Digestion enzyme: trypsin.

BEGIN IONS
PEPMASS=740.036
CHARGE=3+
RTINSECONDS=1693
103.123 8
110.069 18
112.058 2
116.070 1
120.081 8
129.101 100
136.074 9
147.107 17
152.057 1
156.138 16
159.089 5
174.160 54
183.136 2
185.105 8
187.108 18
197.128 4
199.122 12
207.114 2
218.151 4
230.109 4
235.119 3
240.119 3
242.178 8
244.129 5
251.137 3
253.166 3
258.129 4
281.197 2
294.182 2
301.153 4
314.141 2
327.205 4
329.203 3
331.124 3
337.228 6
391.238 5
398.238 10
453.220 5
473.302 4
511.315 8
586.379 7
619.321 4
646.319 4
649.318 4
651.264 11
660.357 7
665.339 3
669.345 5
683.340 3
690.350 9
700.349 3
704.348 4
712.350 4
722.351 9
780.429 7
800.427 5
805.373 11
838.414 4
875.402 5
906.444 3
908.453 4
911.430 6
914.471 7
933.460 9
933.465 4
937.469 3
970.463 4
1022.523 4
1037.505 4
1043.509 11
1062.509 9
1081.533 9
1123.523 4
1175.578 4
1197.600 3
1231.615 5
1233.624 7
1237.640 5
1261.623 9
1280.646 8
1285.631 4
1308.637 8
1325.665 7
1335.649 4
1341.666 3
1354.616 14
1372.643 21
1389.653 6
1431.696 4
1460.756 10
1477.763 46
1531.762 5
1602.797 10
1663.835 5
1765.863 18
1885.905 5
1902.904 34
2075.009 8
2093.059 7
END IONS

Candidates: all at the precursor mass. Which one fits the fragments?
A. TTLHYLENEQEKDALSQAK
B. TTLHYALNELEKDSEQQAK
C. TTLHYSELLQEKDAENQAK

TTLHYALNELEKDSEQQAK, choice B. The b and y ion matches total 4 for A, 14 for B and 4 for C.

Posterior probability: 0.99
Explained peaks:
110.069	Imm-H
129.101	y1-H2O
136.074	Imm-Y
218.151	y2
669.345	b6-H2O
690.350	y6
800.427	b7
805.373	y7
914.471	b8
933.465	y8
1043.509	b9
1062.509	y9
1175.578	y10
1285.631	b11
1531.762	y13
1602.797	y14
1765.863	y15
1885.905	y16-NH3
1902.904	y16